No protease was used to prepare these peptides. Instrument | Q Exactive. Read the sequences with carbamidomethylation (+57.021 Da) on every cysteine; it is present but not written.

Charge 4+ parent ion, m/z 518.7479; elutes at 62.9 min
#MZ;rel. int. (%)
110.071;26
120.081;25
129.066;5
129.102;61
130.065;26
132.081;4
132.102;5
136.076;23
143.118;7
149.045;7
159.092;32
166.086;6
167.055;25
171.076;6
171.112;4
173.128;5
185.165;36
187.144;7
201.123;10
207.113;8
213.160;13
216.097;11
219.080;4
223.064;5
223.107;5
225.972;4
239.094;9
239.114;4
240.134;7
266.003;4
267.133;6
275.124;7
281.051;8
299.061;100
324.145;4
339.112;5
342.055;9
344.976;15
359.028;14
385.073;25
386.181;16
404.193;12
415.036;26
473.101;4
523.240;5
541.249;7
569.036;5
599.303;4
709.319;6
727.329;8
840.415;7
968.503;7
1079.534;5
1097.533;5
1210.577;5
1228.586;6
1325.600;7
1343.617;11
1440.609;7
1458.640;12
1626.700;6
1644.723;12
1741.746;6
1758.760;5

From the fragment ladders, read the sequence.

Precursor m/z = 518.7479, charge = 4+, neutral mass = 2070.962 Da.

The y ladder begins at 19.018 (water plus a proton) and is read from the C-terminus:
y1 166.086: +147.068 = F
y2 267.133: +101.047 = T
y3 404.193: +137.060 = H
y4 541.249: +137.056 = H
y5 727.329: +186.080 = W
y6 840.415: +113.086 = L/I
y7 968.503: +128.088 = K
y9 1228.586: +260.083 = perhaps E + M (order unknown)
y10 1343.617: +115.031 = D
y11 1458.640: +115.023 = D
y12 1644.723: +186.083 = W
y13 1758.760: +114.037 = N
What remains between the final y ion and the whole peptide (MH+)? 313.21 = a gap, left open

These steps get as far as {313.21}NWDD{260.083}KLWHHTF, leaving the gaps open. Leu and Ile weigh the same, so both are written L.

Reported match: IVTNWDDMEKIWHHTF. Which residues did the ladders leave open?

313.21: IVT, 313.200 by calculation
260.083: ME, 260.083 by calculation
The peptide's calculated mass is 2070.962 Da.

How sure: 0.99
Ion assignments:
185.165 → a2+
159.092 → imm(W)
110.071 → imm(H)
120.081 → imm(F)
386.181 → y3-H2O+
213.160 → b2+
404.193 → y3+
1458.640 → y11+
1644.723 → y12+
1343.617 → y10+
727.329 → y5+
968.503 → y7+
1325.600 → y10-H2O+
541.249 → y4+
840.415 → y6+
1228.586 → y9+
709.319 → y5-H2O+
1626.700 → y12-H2O+
267.133 → y2+
166.086 → y1+
1741.746 → y13-NH3+
1079.534 → y8-H2O+
523.240 → y4-H2O+
1758.760 → y13+
1210.577 → y9-H2O+